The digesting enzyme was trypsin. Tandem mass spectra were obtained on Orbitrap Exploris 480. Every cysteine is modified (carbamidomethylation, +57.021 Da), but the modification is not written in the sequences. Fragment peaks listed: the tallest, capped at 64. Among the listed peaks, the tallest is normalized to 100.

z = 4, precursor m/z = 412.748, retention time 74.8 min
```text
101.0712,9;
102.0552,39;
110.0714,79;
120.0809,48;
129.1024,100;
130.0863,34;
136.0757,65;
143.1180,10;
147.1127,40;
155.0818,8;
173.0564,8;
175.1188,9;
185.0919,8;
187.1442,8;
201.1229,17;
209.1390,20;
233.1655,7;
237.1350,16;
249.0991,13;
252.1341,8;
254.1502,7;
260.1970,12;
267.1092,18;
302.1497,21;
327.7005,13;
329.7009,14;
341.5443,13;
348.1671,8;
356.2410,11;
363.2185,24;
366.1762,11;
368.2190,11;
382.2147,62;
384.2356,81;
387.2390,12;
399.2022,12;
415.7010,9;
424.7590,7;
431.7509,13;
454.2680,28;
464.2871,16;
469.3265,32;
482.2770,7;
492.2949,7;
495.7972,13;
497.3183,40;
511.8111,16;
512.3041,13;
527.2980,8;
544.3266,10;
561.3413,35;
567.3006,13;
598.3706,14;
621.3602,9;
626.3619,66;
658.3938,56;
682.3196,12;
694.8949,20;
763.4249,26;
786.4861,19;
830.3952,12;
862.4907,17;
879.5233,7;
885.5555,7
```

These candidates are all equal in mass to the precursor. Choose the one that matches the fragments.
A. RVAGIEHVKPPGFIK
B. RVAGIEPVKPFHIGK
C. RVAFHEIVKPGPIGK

(A)
Matched b and y fragment ions: 22 for A, 8 for B and 2 for C.

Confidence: 99%
Matched peaks:
147.11 y1
260.20 y2
464.29 y4
561.34 y5
658.39 y6
329.70 y6^2+
786.49 y7
885.56 y8
511.81 y9^2+
341.54 y9^3+
384.24 b4
497.32 b5
626.36 b6
763.42 b7
382.21 b7^2+
862.49 b8
431.75 b8^2+
495.80 b9^2+
544.33 b10^2+
363.22 b10^3+
621.36 b12^2+
694.89 b13^2+
129.10 y1-H2O
130.09 y1-NH3
120.08 b2-NH3^2+
356.24 a4
469.33 a5
598.37 a6
155.08 internal-PG
209.14 internal-HV-CO
237.14 internal-HV
249.10 internal-EH-H2O
252.13 internal-PPG
267.11 internal-EH
302.15 internal-PGF
348.17 internal-EHV-H2O
366.18 internal-EHV
399.20 internal-PPGF
102.06 imm. E
110.07 imm. H